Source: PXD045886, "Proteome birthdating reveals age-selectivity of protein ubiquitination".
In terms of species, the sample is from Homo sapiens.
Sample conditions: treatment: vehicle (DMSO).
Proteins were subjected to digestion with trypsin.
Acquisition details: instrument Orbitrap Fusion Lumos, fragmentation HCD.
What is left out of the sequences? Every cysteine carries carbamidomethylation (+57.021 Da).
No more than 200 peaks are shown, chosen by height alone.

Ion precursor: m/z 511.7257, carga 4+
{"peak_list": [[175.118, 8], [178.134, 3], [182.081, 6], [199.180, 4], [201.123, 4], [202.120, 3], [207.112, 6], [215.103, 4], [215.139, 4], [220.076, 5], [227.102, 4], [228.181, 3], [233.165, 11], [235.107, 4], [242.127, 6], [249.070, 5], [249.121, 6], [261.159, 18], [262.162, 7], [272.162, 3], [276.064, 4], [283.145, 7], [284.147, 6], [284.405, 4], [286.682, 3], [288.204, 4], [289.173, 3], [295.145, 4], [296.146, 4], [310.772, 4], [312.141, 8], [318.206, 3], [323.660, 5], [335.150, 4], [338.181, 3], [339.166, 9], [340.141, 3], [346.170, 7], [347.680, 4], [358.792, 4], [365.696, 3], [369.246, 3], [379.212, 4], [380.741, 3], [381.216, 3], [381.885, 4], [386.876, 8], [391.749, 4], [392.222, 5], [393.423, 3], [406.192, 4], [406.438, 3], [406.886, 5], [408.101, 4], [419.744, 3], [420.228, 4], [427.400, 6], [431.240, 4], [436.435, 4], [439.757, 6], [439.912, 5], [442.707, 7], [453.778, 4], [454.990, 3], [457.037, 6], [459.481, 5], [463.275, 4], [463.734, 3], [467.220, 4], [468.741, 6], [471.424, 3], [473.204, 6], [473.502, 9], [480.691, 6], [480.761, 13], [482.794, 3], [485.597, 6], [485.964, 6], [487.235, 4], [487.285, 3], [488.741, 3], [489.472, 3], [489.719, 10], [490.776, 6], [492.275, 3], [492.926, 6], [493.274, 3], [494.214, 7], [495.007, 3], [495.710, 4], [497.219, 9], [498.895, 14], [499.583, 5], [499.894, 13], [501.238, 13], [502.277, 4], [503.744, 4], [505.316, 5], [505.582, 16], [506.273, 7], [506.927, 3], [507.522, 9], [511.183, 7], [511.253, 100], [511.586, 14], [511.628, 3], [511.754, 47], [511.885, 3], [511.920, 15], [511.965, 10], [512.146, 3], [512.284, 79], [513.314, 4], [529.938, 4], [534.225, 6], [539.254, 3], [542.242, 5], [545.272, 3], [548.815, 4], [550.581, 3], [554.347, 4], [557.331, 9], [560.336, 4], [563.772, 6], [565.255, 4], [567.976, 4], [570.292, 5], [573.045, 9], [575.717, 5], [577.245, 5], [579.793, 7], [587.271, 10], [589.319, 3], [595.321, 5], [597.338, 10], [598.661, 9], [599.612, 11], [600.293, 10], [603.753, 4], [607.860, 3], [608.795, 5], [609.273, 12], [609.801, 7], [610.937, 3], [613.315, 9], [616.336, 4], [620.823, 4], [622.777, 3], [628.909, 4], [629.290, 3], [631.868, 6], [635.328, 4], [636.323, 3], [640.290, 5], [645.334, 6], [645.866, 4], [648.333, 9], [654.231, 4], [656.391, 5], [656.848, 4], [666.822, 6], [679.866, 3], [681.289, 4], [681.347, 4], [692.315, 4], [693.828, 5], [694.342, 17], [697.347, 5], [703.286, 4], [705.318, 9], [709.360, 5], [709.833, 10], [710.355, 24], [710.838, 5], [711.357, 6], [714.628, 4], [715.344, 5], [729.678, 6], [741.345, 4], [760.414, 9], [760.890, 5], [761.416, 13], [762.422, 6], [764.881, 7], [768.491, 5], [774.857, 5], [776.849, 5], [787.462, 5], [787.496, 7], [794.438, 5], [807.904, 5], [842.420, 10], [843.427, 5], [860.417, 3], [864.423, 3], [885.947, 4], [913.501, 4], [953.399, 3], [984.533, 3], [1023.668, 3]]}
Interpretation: no confident match